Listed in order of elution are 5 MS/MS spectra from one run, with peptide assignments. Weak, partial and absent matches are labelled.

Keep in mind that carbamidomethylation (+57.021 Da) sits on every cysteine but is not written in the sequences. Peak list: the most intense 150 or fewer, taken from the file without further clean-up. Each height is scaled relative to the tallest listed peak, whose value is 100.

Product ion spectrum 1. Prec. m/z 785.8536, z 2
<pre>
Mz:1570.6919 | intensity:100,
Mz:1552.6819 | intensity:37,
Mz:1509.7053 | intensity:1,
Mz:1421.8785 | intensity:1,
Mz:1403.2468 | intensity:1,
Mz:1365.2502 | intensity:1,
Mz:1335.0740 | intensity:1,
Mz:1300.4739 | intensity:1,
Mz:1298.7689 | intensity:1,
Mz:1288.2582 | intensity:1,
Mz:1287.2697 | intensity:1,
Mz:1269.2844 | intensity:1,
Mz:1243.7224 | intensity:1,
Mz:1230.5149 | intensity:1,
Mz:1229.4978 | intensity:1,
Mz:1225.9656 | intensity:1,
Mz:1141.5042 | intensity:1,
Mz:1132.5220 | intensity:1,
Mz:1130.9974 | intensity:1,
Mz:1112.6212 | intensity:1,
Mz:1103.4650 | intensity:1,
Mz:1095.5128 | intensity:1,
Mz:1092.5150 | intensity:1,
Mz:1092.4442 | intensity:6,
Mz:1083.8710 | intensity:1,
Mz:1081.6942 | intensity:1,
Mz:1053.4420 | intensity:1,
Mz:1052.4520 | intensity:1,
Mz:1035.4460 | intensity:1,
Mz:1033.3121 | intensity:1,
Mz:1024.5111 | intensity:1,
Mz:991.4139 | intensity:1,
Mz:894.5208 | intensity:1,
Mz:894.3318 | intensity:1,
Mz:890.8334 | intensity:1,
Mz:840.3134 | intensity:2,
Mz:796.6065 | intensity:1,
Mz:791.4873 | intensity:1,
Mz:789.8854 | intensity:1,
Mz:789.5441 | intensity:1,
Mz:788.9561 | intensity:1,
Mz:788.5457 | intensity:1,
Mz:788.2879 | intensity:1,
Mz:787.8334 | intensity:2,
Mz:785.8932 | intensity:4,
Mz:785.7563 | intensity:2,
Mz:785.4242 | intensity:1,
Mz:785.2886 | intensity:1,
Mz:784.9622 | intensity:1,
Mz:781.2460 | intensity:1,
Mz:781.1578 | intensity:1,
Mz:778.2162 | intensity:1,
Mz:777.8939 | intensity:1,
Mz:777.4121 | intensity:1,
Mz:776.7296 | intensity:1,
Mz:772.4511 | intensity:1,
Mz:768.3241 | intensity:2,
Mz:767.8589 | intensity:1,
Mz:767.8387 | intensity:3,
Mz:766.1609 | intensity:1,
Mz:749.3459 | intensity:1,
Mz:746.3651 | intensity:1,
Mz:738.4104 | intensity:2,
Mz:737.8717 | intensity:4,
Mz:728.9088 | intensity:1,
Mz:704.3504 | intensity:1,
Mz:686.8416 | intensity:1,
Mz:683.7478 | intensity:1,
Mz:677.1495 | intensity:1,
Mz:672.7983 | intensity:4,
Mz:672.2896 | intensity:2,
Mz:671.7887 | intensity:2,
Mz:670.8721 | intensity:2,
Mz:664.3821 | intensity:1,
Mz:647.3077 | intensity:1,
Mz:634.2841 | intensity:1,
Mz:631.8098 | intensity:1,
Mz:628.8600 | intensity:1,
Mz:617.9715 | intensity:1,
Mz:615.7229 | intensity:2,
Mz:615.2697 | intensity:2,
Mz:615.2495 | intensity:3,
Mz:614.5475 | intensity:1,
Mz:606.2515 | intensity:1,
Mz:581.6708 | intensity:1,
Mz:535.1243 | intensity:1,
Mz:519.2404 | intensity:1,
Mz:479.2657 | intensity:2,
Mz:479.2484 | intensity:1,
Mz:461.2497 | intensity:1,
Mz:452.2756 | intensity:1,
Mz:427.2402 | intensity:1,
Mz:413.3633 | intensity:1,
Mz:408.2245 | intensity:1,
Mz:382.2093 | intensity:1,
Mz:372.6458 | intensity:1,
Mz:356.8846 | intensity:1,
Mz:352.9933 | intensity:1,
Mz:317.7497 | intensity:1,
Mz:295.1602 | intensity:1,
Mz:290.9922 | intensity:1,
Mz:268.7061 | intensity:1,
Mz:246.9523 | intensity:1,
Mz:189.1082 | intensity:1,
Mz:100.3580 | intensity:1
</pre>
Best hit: EVLHTTY[+79.9663]QSQER (low); EVLHT[+79.9663]TYQSQER (very low); EVLHTT[+79.9663]YQSQER (very low)
Organism: Homo sapiens
Ions assigned under the best match: [(461.25, "b4-H2O"), (479.27, "b4"), (606.25, "y9-H2O++"), (615.25, "y9++"), (647.31, "y5"), (671.79, "y10++"), (672.29, "y10++ isotope"), (1052.45, "b8"), (1092.44, "y8"), (1229.50, "y9"), (1570.69, "precursor")]

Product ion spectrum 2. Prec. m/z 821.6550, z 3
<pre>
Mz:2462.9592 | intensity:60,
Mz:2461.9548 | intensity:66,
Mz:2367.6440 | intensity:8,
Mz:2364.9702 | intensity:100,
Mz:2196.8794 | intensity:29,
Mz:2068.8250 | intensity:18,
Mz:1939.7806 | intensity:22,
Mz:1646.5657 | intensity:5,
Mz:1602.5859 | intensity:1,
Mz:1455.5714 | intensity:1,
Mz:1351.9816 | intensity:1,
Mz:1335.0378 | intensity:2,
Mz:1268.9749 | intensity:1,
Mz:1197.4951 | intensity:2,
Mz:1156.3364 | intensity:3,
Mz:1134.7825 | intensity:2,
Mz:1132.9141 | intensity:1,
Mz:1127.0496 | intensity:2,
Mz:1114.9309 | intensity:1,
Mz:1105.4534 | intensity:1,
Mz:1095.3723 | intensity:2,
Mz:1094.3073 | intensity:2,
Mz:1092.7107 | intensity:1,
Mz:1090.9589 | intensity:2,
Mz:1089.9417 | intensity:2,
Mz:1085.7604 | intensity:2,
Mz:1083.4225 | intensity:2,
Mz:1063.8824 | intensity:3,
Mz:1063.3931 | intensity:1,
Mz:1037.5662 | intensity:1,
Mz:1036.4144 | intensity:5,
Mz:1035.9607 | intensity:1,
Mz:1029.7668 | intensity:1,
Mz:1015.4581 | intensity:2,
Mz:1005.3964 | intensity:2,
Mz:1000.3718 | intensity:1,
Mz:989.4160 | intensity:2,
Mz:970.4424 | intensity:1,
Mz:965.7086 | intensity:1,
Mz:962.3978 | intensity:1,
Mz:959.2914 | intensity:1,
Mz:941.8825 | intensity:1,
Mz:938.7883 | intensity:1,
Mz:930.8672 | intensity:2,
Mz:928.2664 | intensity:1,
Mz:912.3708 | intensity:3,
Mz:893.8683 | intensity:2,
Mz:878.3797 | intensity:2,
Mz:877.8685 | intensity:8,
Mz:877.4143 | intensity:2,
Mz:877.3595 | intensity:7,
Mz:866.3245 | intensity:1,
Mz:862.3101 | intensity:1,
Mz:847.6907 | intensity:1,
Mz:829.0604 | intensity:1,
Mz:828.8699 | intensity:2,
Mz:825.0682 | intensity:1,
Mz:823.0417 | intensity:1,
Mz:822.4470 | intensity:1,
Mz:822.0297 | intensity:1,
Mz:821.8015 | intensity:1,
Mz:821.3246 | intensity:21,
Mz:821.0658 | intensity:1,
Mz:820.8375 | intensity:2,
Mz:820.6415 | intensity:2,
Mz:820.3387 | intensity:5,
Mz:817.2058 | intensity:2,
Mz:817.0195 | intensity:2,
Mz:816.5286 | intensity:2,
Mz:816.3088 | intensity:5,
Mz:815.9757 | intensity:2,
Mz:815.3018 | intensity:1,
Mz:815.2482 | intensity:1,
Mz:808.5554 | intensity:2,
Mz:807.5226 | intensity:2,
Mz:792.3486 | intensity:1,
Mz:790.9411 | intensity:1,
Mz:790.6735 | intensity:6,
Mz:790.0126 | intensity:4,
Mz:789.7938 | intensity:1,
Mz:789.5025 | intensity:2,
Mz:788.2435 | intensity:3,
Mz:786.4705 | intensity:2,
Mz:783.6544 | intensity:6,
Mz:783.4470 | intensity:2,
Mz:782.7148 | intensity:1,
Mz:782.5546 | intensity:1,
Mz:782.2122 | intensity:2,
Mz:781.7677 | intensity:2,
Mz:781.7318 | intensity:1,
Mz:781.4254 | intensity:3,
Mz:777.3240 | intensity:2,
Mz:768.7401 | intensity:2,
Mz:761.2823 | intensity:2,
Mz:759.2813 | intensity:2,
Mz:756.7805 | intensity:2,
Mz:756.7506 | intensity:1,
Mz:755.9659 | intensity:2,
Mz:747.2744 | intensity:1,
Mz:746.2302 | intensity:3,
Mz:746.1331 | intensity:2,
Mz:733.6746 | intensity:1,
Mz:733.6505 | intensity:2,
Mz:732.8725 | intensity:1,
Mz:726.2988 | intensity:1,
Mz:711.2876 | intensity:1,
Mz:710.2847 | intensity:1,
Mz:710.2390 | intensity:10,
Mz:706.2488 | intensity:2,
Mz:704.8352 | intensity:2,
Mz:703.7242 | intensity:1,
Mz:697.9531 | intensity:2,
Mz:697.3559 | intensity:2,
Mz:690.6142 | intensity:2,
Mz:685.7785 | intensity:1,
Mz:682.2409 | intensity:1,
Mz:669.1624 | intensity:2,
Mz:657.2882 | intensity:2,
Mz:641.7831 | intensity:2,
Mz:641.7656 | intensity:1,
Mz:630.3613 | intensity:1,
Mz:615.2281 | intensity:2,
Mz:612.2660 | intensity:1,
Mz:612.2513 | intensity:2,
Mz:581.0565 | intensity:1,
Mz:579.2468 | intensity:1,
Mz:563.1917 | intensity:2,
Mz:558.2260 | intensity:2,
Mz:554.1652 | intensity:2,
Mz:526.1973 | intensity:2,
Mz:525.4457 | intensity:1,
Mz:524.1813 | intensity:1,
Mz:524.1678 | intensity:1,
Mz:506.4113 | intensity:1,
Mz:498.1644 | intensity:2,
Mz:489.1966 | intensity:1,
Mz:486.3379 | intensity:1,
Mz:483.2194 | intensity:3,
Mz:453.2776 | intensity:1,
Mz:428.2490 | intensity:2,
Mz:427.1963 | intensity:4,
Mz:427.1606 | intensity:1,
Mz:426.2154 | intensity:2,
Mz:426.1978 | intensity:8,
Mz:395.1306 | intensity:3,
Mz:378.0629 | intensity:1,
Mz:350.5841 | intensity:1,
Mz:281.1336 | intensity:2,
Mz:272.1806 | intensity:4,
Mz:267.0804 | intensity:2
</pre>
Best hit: S[+79.9663]VQEGENPDDGVRGSPPEDY[+79.9663]R (high)
Intensity explained: 30%; Backbone bonds with an ion: 6 of 20; Organism: Homo sapiens
Ions assigned: [(395.13, "b3"), (426.20, "b4-H3PO4"), (483.22, "b5-H3PO4"), (563.19, "b5-H2O"), (612.27, "b6-H3PO4"), (682.24, "a6"), (710.24, "b6"), (726.30, "b7-H3PO4"), (815.98, "precursor-NH3+++"), (877.36, "y15++"), (877.87, "y15++ isotope"), (941.88, "y16++"), (1000.37, "y8"), (1089.94, "y19-H2O++"), (1939.78, "y17"), (2068.83, "y18"), (2196.88, "y19"), (2462.96, "precursor")]

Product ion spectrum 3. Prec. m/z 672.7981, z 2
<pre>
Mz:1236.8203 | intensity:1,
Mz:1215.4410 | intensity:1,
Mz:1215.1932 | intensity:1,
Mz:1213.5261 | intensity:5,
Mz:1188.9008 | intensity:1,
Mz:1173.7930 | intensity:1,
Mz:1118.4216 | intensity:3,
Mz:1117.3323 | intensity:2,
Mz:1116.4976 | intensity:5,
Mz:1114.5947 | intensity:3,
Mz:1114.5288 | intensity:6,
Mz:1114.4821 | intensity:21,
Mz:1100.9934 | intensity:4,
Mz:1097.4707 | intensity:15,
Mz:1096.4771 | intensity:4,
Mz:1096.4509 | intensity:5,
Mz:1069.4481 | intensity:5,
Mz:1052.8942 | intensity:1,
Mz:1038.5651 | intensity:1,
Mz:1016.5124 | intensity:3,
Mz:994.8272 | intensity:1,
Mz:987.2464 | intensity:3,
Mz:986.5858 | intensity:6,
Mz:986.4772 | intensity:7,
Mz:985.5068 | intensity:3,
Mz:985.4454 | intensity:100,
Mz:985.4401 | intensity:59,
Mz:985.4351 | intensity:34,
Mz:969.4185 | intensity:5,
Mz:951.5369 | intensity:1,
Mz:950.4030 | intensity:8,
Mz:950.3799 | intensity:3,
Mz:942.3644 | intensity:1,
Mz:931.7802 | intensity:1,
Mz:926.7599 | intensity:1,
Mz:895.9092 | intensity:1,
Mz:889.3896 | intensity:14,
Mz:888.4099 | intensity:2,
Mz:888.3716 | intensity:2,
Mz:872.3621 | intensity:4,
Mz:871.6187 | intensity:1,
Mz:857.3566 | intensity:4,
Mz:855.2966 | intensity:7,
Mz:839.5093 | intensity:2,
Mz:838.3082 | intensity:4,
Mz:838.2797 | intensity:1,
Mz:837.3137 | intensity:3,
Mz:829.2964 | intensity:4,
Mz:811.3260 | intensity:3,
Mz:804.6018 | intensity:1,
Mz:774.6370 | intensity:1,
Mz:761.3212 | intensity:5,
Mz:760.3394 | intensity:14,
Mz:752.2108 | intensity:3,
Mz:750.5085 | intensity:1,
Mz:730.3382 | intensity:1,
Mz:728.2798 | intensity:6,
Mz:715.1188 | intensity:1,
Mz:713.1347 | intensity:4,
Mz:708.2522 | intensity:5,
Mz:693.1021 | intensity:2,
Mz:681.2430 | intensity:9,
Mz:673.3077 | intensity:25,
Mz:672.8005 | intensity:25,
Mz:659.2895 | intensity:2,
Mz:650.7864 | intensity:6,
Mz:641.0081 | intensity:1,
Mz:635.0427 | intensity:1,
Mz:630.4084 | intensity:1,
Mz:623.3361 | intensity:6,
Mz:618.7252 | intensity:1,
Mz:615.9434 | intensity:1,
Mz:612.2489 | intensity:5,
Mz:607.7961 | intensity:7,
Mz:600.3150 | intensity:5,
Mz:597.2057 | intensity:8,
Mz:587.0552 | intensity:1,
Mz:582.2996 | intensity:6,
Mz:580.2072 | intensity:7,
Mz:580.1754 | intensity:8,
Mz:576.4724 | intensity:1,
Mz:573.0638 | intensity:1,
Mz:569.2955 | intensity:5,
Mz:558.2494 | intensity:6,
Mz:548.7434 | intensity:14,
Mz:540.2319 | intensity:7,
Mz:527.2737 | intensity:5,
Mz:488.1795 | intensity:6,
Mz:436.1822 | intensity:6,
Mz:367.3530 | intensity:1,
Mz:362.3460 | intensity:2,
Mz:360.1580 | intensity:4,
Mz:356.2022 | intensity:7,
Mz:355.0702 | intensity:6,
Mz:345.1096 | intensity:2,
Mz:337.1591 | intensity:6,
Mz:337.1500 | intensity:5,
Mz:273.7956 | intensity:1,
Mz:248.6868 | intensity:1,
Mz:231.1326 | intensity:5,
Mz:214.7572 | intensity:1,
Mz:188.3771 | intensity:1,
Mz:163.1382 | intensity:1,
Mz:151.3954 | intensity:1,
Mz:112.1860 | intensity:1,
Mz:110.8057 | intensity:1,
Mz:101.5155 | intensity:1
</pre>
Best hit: MVEPQY[+79.9663]QELK (very high)
Intensity explained: 31%; Backbone bonds with an ion: 5 of 9; Organism: Homo sapiens
Ions assigned: [(360.16, "b3"), (436.18, "y6-NH3++"), (548.74, "y8-H2O++"), (597.21, "int PQY[+79.9663]Q"), (672.80, "precursor++"), (673.31, "precursor++ isotope"), (760.34, "y5"), (888.37, "y6"), (985.44, "y7"), (1096.48, "y8-H2O"), (1097.47, "y8-NH3"), (1114.48, "y8"), (1213.53, "y9")]

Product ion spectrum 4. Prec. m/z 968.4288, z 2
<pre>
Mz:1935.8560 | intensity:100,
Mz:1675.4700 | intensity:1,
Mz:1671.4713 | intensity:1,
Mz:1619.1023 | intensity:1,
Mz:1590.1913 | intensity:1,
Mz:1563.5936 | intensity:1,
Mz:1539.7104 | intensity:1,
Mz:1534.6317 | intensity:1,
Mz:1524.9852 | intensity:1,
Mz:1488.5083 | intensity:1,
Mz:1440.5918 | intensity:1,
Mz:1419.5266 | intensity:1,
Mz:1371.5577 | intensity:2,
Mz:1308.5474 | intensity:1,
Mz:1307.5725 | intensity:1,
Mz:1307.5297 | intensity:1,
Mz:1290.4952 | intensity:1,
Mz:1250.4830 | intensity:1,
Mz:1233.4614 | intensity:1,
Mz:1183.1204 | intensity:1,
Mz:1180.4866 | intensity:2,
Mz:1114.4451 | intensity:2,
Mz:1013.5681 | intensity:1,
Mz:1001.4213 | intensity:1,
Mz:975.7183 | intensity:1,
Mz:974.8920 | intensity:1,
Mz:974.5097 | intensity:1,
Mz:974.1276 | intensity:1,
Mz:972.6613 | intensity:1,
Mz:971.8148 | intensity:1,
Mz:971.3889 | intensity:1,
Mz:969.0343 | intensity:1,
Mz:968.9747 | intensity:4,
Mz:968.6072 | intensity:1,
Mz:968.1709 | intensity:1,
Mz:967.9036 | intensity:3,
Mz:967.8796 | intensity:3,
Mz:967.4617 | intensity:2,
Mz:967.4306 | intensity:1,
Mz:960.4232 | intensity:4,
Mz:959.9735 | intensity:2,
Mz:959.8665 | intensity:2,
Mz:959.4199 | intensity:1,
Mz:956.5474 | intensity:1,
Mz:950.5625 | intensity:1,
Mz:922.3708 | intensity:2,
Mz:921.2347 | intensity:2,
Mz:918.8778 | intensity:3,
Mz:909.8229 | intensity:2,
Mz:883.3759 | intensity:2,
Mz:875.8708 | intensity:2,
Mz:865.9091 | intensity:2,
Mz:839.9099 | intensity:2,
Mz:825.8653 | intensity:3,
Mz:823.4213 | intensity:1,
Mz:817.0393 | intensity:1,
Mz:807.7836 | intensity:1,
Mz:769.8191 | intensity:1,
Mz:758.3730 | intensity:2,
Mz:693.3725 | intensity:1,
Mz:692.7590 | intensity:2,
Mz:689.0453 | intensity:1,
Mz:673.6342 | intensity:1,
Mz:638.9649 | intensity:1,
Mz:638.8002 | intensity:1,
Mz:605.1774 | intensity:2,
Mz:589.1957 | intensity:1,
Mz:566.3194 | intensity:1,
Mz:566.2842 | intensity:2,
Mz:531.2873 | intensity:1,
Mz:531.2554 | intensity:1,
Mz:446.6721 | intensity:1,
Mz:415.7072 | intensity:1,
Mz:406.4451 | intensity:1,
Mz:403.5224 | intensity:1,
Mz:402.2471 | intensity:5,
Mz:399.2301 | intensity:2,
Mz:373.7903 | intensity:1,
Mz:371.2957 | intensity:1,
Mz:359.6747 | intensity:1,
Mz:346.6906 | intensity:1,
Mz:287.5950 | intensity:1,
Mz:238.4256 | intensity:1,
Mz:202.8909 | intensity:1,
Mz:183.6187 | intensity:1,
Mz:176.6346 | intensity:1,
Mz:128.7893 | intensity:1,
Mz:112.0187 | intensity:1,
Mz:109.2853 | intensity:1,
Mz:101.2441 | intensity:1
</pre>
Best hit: VADLTEQY[+79.9663]NEQYGAVR (moderate); VADLT[+79.9663]EQYNEQYGAVR (very low)
Organism: Homo sapiens
Ions assigned under the best match: [(399.23, "b4"), (402.25, "y4"), (693.37, "y6"), (825.87, "y13++"), (883.38, "y14++"), (918.88, "y15++"), (959.42, "precursor-H2O++"), (1114.45, "b9"), (1290.50, "y10-NH3"), (1307.53, "y10"), (1371.56, "b11"), (1534.63, "b12"), (1935.86, "precursor")]

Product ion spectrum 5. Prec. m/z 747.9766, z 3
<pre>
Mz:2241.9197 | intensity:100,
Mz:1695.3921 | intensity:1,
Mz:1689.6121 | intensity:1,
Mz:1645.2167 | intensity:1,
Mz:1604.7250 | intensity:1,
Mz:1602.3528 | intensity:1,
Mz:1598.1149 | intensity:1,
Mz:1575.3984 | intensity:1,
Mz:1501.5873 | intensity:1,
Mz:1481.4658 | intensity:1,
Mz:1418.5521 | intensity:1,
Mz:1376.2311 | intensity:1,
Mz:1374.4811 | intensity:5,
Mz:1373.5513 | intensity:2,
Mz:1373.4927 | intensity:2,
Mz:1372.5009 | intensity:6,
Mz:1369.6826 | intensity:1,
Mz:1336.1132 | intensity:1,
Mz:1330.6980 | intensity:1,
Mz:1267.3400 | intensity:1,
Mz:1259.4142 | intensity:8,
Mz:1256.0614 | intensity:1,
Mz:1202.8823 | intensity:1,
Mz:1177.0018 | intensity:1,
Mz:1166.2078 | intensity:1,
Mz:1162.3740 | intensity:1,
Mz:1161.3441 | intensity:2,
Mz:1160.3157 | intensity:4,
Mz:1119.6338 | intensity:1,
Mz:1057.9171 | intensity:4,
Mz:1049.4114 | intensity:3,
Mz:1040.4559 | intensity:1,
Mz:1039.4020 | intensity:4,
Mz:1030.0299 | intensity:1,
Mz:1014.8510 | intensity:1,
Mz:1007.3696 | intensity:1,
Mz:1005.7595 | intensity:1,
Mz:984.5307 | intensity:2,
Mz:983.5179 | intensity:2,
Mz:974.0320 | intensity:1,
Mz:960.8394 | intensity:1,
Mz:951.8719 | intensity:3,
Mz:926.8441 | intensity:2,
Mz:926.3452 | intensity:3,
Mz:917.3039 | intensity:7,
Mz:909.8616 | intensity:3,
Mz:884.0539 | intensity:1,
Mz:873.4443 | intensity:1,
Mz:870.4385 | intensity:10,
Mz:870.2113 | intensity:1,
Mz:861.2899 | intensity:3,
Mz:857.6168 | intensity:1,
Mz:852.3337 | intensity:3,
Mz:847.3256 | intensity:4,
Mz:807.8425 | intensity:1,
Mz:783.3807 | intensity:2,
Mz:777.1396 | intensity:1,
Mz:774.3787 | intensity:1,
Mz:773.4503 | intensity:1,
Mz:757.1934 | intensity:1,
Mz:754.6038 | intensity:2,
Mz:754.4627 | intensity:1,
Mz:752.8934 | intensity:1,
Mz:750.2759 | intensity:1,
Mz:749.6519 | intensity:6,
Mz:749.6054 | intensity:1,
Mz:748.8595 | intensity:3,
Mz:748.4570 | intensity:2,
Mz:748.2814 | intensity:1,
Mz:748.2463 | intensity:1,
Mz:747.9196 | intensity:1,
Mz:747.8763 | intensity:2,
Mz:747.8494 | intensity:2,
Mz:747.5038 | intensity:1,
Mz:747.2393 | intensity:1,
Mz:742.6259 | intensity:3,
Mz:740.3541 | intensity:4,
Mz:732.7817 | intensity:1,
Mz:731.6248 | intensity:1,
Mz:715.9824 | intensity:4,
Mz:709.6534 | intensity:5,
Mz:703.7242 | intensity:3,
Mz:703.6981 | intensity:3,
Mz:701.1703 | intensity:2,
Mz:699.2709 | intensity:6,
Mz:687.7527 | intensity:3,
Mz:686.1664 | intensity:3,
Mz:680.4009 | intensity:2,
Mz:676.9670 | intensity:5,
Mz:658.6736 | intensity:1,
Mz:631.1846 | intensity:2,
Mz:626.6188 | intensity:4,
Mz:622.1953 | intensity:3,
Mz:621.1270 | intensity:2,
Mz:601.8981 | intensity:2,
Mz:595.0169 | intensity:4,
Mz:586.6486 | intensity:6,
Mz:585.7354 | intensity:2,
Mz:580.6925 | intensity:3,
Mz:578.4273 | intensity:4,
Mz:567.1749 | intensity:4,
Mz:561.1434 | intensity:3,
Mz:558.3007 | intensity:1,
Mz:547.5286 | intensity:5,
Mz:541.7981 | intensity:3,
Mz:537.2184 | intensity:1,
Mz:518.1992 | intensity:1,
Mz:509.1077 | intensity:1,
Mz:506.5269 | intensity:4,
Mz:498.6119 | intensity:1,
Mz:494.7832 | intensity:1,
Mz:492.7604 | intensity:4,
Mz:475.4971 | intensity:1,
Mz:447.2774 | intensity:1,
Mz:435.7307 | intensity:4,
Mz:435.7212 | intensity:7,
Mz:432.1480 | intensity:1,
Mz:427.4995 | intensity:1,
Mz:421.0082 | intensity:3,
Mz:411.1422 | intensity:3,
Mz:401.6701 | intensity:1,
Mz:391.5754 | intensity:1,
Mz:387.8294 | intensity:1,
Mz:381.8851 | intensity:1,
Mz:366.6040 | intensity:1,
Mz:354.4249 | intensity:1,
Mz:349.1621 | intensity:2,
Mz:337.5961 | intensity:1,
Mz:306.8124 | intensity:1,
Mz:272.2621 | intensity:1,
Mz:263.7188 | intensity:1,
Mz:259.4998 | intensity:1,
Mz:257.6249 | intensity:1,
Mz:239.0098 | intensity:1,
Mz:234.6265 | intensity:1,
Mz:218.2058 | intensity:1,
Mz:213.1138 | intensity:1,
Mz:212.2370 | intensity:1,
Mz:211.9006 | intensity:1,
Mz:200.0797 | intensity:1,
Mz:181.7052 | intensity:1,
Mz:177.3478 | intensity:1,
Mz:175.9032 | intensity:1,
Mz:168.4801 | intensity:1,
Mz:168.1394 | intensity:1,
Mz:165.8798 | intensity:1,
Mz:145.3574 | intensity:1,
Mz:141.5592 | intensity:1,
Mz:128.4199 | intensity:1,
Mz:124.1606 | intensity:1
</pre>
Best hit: REDESY[+79.9663]GY[+79.9663]VLPNHMMLK (high); REDES[+79.9663]YGY[+79.9663]VLPNHMMLK (very low)
Intensity explained: 42%; Backbone bonds with an ion: 5 of 16; Organism: Homo sapiens
Ions assigned under the best match: [(435.72, "y7++"), (541.80, "y9++"), (870.44, "y7"), (917.30, "b7"), (926.35, "b14++"), (926.84, "b14++ isotope"), (983.52, "y8"), (1039.40, "b16-H2O++"), (1259.41, "b9"), (1372.50, "b10"), (1373.49, "b10 isotope"), (2241.92, "precursor")]

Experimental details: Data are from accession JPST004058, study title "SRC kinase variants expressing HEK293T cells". This one is from Homo sapiens. Recorded for this sample: strain: HEK293T; material: cell lysate; extract: TiO2 phosphopeptide enrichment. The digestion used trypsin.